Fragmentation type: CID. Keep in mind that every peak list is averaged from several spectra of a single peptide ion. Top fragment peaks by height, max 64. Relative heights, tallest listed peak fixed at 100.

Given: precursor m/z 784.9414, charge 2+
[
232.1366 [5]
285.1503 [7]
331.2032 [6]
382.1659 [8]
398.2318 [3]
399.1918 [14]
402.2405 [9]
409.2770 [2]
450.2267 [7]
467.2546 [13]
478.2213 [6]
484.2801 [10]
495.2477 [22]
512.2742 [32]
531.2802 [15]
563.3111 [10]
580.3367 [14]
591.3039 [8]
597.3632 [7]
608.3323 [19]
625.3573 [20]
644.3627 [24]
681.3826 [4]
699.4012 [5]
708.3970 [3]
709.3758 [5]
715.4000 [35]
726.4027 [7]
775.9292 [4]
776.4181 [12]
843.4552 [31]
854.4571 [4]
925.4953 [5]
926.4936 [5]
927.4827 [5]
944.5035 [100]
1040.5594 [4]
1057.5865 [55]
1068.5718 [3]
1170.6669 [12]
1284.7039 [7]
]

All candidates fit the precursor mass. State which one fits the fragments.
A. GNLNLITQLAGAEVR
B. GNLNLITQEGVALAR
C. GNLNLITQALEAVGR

C
The b and y ions that match come to 14 for A, 14 for B and 19 for C.

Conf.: 0.99
Peaks accounted for:
| m/z | ion |
|---|---|
| 232.1366 | y2 |
| 285.1503 | b3 |
| 331.2032 | y3 |
| 382.1659 | b4-NH3 |
| 399.1918 | b4 |
| 402.2405 | y4 |
| 484.2801 | a5 |
| 495.2477 | b5-NH3 |
| 512.2742 | b5 |
| 531.2802 | y5 |
| 597.3632 | a6 |
| 608.3323 | b6-NH3 |
| 625.3573 | b6 |
| 644.3627 | y6 |
| 699.4012 | y13(2+) |
| 708.3970 | b7-H2O |
| 709.3758 | b7-NH3 |
| 715.4000 | y7 |
| 726.4027 | b7 |
| 775.9292 | precursor-H2O(2+) |
| 776.4181 | precursor-NH3(2+) |
| 843.4552 | y8 |
| 854.4571 | b8 |
| 925.4953 | b9 |
| 926.4936 | y9-H2O |
| 927.4827 | y9-NH3 |
| 944.5035 | y9 |
| 1040.5594 | y10-NH3 |
| 1057.5865 | y10 |
| 1170.6669 | y11 |
| 1284.7039 | y12 |